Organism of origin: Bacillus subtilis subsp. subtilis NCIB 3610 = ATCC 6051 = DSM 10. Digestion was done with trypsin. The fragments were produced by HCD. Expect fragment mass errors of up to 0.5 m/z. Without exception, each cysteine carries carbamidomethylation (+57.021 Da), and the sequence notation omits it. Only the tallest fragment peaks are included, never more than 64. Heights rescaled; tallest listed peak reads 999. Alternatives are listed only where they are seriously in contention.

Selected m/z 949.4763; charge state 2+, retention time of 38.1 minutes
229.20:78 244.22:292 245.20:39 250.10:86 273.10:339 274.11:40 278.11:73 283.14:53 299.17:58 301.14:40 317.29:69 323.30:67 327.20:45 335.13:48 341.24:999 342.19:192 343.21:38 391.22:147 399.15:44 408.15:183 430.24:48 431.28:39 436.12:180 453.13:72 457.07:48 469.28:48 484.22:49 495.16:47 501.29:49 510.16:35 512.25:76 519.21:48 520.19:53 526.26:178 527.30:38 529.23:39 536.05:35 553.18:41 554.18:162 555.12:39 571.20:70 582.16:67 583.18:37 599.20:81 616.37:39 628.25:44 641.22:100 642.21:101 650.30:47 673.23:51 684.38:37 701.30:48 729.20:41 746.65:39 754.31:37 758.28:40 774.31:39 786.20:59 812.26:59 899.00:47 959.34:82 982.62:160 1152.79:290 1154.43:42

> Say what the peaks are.
244.22: y2, 341.24: y3, 469.28: y4, 526.26: y5, 641.22: y6, 754.31: y7, 982.62: y9, 1152.79: y11, 273.10: b3, 436.12: b4, 599.20: b5, 582.16: b5-NH3, 729.20: b6-NH3, 786.20: b7-NH3, 408.15: a4, 571.20: a5, 527.30: y5 isotope

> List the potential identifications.
TGNYYFGINNIDGKPPK
Confidence: 99%

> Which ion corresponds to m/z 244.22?
m/z 244.22 is y2: the last 2 residues (PK), charge 1+.

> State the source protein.
Toxin YwqJ (ywqJ, P96722), residues 491 to 507.

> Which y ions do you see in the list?
y2, y3, y4, y5, y6, y7, y9 and y11.